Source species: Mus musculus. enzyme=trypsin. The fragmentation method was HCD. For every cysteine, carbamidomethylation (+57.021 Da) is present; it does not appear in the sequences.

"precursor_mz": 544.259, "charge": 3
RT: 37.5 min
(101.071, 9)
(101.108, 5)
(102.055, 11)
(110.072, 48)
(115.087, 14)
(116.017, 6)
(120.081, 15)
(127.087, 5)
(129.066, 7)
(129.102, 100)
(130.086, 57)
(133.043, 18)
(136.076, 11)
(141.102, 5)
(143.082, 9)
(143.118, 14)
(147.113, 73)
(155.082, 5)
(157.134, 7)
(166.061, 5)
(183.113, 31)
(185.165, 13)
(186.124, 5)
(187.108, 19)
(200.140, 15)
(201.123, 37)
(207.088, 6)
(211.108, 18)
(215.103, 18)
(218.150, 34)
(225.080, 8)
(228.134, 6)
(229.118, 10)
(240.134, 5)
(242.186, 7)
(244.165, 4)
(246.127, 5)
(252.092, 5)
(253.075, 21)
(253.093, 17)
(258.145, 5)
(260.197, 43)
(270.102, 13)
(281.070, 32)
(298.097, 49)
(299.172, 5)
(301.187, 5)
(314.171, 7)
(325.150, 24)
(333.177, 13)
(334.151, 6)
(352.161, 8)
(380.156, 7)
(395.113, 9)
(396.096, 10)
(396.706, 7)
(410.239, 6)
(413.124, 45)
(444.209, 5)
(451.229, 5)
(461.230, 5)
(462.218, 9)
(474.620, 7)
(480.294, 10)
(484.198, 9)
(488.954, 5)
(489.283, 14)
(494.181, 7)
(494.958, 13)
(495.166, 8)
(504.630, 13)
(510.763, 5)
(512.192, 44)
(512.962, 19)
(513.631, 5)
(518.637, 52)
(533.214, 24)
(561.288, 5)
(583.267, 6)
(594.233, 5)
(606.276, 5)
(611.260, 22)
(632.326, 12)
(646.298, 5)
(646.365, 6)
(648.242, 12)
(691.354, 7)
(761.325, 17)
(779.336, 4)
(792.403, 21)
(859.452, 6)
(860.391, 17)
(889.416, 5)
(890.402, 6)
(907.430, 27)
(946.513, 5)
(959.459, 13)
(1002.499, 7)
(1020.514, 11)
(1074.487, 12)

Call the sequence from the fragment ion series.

With m/z 544.259 and charge 3+, the precursor has a neutral mass of 1629.755 Da.

y series, C-terminal end first, starting from the mass of water plus a proton (19.018):
y1 147.113: +128.095 = K
y2 260.197: +113.084 = L/I
y 691.354: +431.157 = a gap of unknown composition
y 792.403: +101.049 = T
y 907.430: +115.027 = D
y 1020.514: +113.084 = L/I
Whole peptide (MH+) minus the last y ion: 610.25 = a gap of unknown composition

b fragments, read from the N-terminus, starting with one proton (1.007):
b2 298.097: +297.090 = a gap (could be C(+57.02) + H, in either order)
b3 413.124: +115.027 = D
b4 512.192: +99.068 = V
b5 611.260: +99.068 = V

From these steps alone: {297.090}DVVLDT{431.157}LK. Mass does not tell L from I, so L stands for either.

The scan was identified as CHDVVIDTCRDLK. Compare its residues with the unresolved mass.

- C(+57.02)H: calculated 297.090, observed 297.090
- C(+57.02)RD: calculated 431.159, observed 431.157
Whole peptide: calculated 1629.760 Da, measured 1629.755.

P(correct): 99%
Peak identities:
101.11	K immonium
110.07	H immonium
129.10	y1-H2O
130.09	y1-NH3
133.04	a1
147.11	y1
242.19	y2-H2O
260.20	y2
270.10	a2
298.10	b2
314.17	int. DVV
352.16	int. HDV
395.11	b3-H2O
396.71	y6++
413.12	b3
451.23	int. HDVV
484.20	a4
494.18	b4-H2O
510.76	y8++
512.19	b4
533.21	int. DTCR
583.27	a5
611.26	b5
691.35	y5
792.40	y6
889.42	y7-H2O
890.40	y7-NH3
907.43	y7
1002.50	y8-H2O
1020.51	y8